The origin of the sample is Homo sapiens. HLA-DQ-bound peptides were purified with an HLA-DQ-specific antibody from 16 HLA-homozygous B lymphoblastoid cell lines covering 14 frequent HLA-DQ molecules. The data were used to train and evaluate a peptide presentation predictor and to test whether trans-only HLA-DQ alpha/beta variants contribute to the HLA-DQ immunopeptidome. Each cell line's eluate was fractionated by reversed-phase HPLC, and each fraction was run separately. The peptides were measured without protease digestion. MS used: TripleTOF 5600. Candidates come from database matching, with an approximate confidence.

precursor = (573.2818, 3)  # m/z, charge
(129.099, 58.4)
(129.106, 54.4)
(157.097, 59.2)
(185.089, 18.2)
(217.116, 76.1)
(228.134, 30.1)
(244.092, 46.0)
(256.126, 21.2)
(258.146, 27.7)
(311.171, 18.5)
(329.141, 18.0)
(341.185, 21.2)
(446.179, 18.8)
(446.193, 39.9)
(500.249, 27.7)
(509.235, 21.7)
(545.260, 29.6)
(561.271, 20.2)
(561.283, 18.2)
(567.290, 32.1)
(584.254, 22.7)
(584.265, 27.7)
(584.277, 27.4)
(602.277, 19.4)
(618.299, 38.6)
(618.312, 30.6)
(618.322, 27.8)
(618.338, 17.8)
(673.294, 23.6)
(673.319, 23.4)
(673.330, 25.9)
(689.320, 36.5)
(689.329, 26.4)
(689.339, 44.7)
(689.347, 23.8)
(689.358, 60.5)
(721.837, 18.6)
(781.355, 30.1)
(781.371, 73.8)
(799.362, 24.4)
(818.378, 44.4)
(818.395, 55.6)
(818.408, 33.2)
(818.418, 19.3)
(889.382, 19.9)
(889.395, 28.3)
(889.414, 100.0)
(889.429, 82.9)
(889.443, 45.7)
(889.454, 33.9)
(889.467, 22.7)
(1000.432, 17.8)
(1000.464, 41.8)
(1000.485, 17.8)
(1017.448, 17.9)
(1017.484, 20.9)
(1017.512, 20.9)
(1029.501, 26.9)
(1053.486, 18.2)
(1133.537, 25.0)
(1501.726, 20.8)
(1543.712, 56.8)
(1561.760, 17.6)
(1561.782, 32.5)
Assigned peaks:
217.116 → y2
618.312 → y6
689.347 → y7
818.395 → y8
889.429 → y9
1017.484 → y10
1561.760 → y15
781.371 → y15++
157.097 → b2
258.146 → b3
602.277 → b6
1029.501 → b10
1501.726 → b15
256.126 → y3-H2O
1000.464 → y10-NH3
500.249 → y10-H2O++
721.837 → y14-H2O++
1543.712 → y15-H2O
341.185 → b4-H2O
584.265 → b6-H2O
129.099 → a2
567.290 → p-H2O+++
228.134 → int(QV)
244.092 → int(DQ)
329.141 → int(QAE)
446.193 → int(TTDQ)
Best match: GVTTDQVQAEAKESGPT
Confidence: almost certain, 99%
Also possible: nothing close
Theoretical neutral mass: 1716.8166 Da; Error: +4.0 ppm; Backbone bonds with an ion: 9 of 16; Precursor neutral mass: 1716.824 Da